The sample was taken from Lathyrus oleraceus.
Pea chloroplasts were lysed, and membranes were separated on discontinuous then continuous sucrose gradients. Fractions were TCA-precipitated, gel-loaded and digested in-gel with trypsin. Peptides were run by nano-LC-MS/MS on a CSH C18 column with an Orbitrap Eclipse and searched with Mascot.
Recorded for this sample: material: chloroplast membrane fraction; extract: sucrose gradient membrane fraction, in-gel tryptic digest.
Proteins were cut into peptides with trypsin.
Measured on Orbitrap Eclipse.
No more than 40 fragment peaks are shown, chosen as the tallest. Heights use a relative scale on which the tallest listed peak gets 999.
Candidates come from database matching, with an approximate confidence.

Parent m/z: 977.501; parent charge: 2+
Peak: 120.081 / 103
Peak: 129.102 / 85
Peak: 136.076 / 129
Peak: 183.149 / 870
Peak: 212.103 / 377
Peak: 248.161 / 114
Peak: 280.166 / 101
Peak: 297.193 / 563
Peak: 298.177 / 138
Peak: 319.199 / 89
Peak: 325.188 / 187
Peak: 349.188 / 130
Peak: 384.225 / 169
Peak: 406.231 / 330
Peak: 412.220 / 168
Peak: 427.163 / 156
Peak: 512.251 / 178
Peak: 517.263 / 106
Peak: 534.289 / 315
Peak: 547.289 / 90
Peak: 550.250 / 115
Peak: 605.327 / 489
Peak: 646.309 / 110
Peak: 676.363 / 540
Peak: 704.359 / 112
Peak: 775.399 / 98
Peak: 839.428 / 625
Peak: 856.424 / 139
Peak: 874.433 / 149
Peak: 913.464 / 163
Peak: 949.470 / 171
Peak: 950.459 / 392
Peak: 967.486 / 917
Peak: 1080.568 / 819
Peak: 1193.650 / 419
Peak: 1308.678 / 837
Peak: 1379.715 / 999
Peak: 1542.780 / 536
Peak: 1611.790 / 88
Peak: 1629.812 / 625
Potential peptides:
  GGPISYADLIQYAAQSATK | confident
Monoisotopic mass: 1952.9844 Da | Share of listed intensity explained: 83% | Cleavages seen: 15 of 18 | Neutral mass: 1952.987 Da | Order not fixed by the main ion series: G1-P3, T18-K19
Peak annotations:
Peak: 120.081 / 103 <?>
Peak: 129.102 / 85 <y1-H2O>
Peak: 136.076 / 129 <imm(Y)>
Peak: 183.149 / 870 <?>
Peak: 212.103 / 377 <b3>
Peak: 248.161 / 114 <y2>
Peak: 280.166 / 101 <internal PIS-H2O>
Peak: 297.193 / 563 <a4>
Peak: 298.177 / 138 <internal PIS>
Peak: 319.199 / 89 <y3>
Peak: 325.188 / 187 <b4>
Peak: 349.188 / 130 <?>
Peak: 384.225 / 169 <a5>
Peak: 406.231 / 330 <y4>
Peak: 412.220 / 168 <b5>
Peak: 427.163 / 156 <?>
Peak: 512.251 / 178 <?>
Peak: 517.263 / 106 <y5-NH3>
Peak: 534.289 / 315 <y5>
Peak: 547.289 / 90 <?>
Peak: 550.250 / 115 <?>
Peak: 605.327 / 489 <y6>
Peak: 646.309 / 110 <?>
Peak: 676.363 / 540 <y7>
Peak: 704.359 / 112 <?>
Peak: 775.399 / 98 <?>
Peak: 839.428 / 625 <y8>
Peak: 856.424 / 139 <b9-H2O>
Peak: 874.433 / 149 <b9>
Peak: 913.464 / 163 <?>
Peak: 949.470 / 171 <y9-H2O>
Peak: 950.459 / 392 <y9-NH3>
Peak: 967.486 / 917 <y9>
Peak: 1080.568 / 819 <y10>
Peak: 1193.650 / 419 <y11>
Peak: 1308.678 / 837 <y12>
Peak: 1379.715 / 999 <y13>
Peak: 1542.780 / 536 <y14>
Peak: 1611.790 / 88 <y15-H2O>
Peak: 1629.812 / 625 <y15>